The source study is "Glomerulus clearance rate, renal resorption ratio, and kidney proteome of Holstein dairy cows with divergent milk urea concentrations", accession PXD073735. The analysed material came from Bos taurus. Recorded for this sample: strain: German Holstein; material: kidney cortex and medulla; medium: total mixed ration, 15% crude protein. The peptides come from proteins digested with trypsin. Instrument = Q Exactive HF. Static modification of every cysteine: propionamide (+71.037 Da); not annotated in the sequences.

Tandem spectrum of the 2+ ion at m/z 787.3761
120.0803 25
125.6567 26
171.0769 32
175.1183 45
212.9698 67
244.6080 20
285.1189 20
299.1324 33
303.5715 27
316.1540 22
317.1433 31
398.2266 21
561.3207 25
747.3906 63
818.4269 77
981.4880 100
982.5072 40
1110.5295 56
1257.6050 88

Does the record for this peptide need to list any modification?
No, there is none to report.

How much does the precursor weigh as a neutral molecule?
Subtract 1.00728 from the m/z and multiply the result by 2: 1572.738 Da.

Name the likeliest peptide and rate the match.
STQFEYAWCLVR
Confidence: 99%

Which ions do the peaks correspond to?
- 981.4880: y7
- 1257.6050: y9
- 818.4269: y6
- 747.3906: y5
- 1110.5295: y8
- 175.1183: y1
- 299.1324: b3-18
- 171.0769: b2-18
- 317.1433: b3
- 120.0803: F immonium

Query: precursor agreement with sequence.
With a calculated m/z of 787.3770, the error comes to -1.2 ppm.